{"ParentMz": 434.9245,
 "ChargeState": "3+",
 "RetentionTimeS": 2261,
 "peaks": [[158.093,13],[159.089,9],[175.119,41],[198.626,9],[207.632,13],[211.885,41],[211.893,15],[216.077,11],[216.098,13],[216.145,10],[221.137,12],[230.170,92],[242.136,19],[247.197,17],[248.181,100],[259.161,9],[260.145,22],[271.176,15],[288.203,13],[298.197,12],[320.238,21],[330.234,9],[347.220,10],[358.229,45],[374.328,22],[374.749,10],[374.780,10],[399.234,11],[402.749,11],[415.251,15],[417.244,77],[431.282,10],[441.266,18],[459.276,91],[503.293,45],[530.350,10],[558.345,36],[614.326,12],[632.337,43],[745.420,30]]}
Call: [+229.1629]-QTVLESQLR
Assignment confidence: 0.99
Modified residues: a TMT 6/10/11-plex tag on the N-terminus | Elemental formula: C53[13C]4H100N15[15N]O18 | Precursor error: +0.8 ppm | Intensity explained: 53% | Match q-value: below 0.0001 | Source protein: Phycobilisome rod-core linker polypeptide (Synpcc7942_2030, Q31LK9) | Taxon: Synechococcus elongatus | Observed mass: 1301.752 Da | Order not fixed by the main ion series: S6-Q7
Peak annotations: 158.093 [y1-NH3+]; 175.119 [y1+]; 216.098 [internal SQ]; 230.170 [cleaved tag]; 271.176 [y2-NH3+]; 288.203 [y2+]; 330.234 [a1+]; 358.229 [b1+]; 399.234 [y3-NH3+]; 431.282 [a2+]; 441.266 [b2-H2O+]; 459.276 [b2+]; 503.293 [y4+]; 530.350 [a3+]; 558.345 [b3+]; 614.326 [y5-H2O+]; 632.337 [y5+]; 745.420 [y6+]

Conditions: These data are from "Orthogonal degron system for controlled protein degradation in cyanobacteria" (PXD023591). Sample species: Synechococcus elongatus PCC 7942 = FACHB-805. Experimental condition: strain: PCC 7942; method: TMT labelling, nanoLC-MS/MS Q Exactive HF-X, HCD DDA; mixed conditions: uninduced, 2 h induced, 4 h induced degron system (3 replicates each). Enzymatic digestion was performed using trypsin.